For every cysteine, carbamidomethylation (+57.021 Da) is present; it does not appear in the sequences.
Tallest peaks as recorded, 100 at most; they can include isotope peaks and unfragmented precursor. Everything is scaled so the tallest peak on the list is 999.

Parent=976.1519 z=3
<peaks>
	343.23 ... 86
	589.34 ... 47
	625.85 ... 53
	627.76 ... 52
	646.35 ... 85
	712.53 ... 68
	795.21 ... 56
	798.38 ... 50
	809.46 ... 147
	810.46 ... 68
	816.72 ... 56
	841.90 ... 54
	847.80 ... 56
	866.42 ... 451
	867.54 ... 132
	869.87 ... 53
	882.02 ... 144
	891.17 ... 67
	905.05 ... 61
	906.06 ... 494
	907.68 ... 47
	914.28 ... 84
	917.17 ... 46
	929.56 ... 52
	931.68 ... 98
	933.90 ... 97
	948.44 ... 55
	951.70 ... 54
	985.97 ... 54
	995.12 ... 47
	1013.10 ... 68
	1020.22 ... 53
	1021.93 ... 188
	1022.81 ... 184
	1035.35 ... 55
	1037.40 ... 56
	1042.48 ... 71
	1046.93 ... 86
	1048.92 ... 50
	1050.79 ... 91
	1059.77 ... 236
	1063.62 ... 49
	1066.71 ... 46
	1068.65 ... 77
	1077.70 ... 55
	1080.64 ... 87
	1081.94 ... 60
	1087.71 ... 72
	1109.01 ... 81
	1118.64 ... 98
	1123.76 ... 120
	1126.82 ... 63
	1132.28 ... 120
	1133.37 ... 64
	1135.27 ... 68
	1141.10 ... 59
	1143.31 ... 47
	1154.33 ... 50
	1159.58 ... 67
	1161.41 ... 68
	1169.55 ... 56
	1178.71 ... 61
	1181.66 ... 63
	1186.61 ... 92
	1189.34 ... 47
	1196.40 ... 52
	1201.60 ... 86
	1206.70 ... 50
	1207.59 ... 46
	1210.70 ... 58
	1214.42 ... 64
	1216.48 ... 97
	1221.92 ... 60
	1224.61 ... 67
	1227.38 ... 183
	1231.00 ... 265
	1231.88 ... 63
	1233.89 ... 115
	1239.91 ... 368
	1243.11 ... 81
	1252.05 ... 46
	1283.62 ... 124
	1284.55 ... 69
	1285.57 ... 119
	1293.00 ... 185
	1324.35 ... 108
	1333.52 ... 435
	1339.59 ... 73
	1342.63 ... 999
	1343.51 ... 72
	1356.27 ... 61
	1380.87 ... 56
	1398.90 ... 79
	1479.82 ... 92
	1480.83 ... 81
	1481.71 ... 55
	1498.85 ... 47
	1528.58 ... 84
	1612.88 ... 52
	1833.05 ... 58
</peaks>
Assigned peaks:
ion	m/z
y3	343.23
y5	589.34
y6	646.35
y7	809.46
y7 isotope	810.46
y8	866.42
y8 isotope	867.54
y18 2+	1046.93
b19-H2O 2+	1050.79
b19 2+	1059.77
y10-NH3	1063.62
y10	1080.64
b20-H2O 2+	1132.28
b20 2+	1141.10
y11	1181.66
b22 2+	1227.38
y22 2+	1239.91
b23-H2O 2+	1283.62
b11	1285.57
b23 2+	1293.00
b24-H2O 2+	1333.52
b24 2+	1342.63
b12	1398.90
b13-H2O	1479.82
b13-H2O isotope	1480.83
y14	1528.58
ID: FTSIPAAFWYTIVTM[+15.9949]TTLGYGDMVPK, 99%
Monoisotopic mass: 2925.4333 Da | Cleavages seen: 13 of 25 | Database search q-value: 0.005 | Measured neutral mass: 2925.434 Da | Order not shown by the fragments: F1-I4, P5-F8, W9-T11, V13-M15, T17-L18, P25-K26

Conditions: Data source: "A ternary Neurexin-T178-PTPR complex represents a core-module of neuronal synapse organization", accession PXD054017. Species in the dataset: Mus musculus and Rattus norvegicus. Conditions of this sample: material: brain membrane fraction; treatment: affinity purification with anti-NRX1A; method: Orbitrap Elite, CID top10. Enzymatic digestion was performed using trypsin. MS2 fragmentation method: CID. Fragment m/z values are accurate only to about 0.5.